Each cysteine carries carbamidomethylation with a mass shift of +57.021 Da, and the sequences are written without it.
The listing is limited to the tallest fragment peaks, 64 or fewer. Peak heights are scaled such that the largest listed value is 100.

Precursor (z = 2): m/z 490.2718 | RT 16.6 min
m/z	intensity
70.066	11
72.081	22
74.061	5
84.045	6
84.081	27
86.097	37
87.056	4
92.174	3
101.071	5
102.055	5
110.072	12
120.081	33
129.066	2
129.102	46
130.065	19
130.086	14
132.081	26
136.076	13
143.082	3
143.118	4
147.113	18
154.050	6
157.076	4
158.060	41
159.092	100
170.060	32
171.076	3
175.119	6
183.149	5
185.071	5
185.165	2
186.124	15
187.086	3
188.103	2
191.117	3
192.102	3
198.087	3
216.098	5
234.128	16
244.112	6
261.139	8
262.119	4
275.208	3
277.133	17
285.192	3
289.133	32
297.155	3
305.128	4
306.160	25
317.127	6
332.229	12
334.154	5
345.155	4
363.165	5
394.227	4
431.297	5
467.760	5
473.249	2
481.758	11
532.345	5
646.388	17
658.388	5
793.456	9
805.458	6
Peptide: WFNTVGKK - near certain
Modifications: none | Molecular formula: C47H70N12O11 | Mass error: +0.4 ppm | Intensity explained: 48% | Bonds covered: 7 of 7 | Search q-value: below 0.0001 | Source protein: Lipoprotein (VSAL_II0370, B6EQZ4) | Protein positions: 71-78 | Protein's organism: Aliivibrio salmonicida | Neutral mass: 978.529 Da | Order not shown by the fragments: none
Peak annotations: 72.081 is immonium V, 74.061 is immonium T, 84.081 is immonium K-NH3, 87.056 is immonium N, 120.081 is immonium F, 129.102 is y1-H2O, 130.086 is y1-NH3, 147.113 is y1, 159.092 is immonium W, 275.208 is y2, 285.192 is VGK internal, 306.160 is a2, 332.229 is y3, 334.154 is b2, 345.155 is FNT-H2O internal, 363.165 is FNT internal, 431.297 is y4, 481.758 is prec-NH3++, 532.345 is y5, 646.388 is y6, 793.456 is y7

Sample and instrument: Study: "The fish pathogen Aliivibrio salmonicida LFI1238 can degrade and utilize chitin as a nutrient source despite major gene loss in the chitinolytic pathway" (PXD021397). The material is from Aliivibrio salmonicida LFI1238. Conditions of this sample: strain: LFI1238; medium: minimal medium with 1% beta-chitin as sole carbon source; time: mid-exponential phase. Digestion enzyme: trypsin. Measured on Q Exactive (HCD).